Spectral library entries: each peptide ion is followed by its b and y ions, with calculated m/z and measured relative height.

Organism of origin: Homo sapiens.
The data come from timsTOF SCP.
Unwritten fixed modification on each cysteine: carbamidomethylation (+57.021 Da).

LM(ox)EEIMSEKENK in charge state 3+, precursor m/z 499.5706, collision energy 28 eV
261.1267 51 b2
261.1557 60 y2
390.1693 72 b3
390.1983 38 y3
433.2078 75 y7++
489.7499 100 y8++
518.2933 58 y4
519.2119 77 b4
554.2712 35 y9++
618.7780 19 b10++
618.7925 45 y10++
632.2960 41 b5
647.3359 48 y5
692.3102 62 y11++
734.3679 44 y6
865.4084 24 y7

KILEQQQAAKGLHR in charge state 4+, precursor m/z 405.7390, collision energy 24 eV
242.1863 53 b2
305.6928 98 y5++
341.2114 100 y6++
376.7299 70 y7++
425.2619 48 y3
440.7592 67 y8++
482.2834 70 y4
610.3784 41 y5
612.3715 84 b5

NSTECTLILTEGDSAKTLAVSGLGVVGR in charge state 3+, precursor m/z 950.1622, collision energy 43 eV
303.1299 55 b3
432.1725 45 b4
487.2987 93 y5
564.8404 100 y12++
592.2031 52 b5
600.3828 70 y6
628.8879 88 y13++
657.4042 71 y7
693.2509 81 b6
744.4363 33 y8
793.9467 32 y17++
806.3349 40 b7
843.5047 40 y9
908.9918 74 y19++
914.5418 12 y10
919.4189 32 b8
965.5338 49 y20++

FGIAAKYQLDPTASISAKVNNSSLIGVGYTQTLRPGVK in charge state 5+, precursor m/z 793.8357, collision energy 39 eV
318.1812 56 b3
400.2554 52 y4
440.2398 40 b8++
460.2554 58 b5
500.3009 53 y9++
554.2953 100 b10++
556.3566 18 y5
581.8326 76 y10++
588.3504 75 b6
610.3433 47 y11++
653.3455 52 b12++
669.4406 22 y6
688.3882 76 y13++
688.8641 45 b13++
732.3801 36 b14++
744.9303 91 y14++
751.4138 73 b7
770.4883 35 y7
844.9883 22 y16++
879.4723 17 b8
888.5043 62 y17++
898.5469 35 y8
992.5564 20 b9
999.5945 45 y9
1107.5834 35 b10
1182.6133 58 b23++
1219.6793 19 y11
1375.7693 29 y13

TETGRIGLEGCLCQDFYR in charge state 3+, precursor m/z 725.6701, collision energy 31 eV
231.0975 100 b2
243.1290 54 y3++
329.6796 59 b6++
332.1452 75 b3
338.1823 52 y2
358.1903 50 b7++
364.6718 36 y5++
444.6871 70 y6++
479.2536 55 b9++
485.2507 40 y3
501.2291 32 y7++
507.7644 31 b10++
545.2678 35 b5
581.2444 50 y8++
587.7797 90 b11++
600.2776 24 y4
609.7552 36 y9++
644.3217 45 b12++
658.3519 13 b6
674.2764 64 y10++
715.3734 54 b7
724.3370 36 b13++
728.3362 14 y5
759.3292 13 y12++
815.8713 40 y13++
828.4574 27 b8
845.8798 56 b15++
888.3669 12 y6
893.9218 27 y14++
919.4140 20 b16++
957.5000 13 b9
972.9564 45 y16++
1001.4509 36 y7
1014.5214 23 b10
1174.5521 25 b11
1218.5031 15 y9
1287.6361 15 b12

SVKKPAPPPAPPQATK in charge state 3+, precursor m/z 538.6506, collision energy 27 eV
321.1845 14 y6++
403.2502 52 b8++
443.2976 48 b4
447.2562 45 y4
451.7766 100 b9++
453.7558 88 y9++
487.2951 41 b10++
502.2822 65 y10++
544.3090 40 y5
641.3617 43 y6
708.4403 30 b7
712.3988 18 y7
714.4221 58 y14++
809.4516 16 y8
906.5043 45 y9